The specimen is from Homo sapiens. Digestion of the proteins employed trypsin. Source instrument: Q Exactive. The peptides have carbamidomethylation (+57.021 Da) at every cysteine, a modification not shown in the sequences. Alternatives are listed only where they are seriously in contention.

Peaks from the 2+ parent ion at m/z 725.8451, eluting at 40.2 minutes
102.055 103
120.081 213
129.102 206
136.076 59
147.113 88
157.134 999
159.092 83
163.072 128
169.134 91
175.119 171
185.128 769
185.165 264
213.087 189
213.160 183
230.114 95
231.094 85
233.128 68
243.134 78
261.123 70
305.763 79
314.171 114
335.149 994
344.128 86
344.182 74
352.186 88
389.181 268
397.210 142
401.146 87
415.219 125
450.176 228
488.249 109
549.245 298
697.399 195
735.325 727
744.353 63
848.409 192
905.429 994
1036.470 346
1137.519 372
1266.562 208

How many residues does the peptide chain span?
Residues: 12.

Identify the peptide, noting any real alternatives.
* ALETMGLWVDCR | 0.99

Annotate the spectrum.
175.119 y1
335.149 y2
450.176 y3
549.245 y4
735.325 y5
848.409 y6
905.429 y7
1036.470 y8
1137.519 y9
1266.562 y10
185.128 b2
314.171 b3
415.219 b4
397.210 b4-H2O
157.134 a2
243.134 int(LE)
344.182 int(LET)
102.055 imm E
159.092 imm W

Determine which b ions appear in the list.
b2, b3 and b4.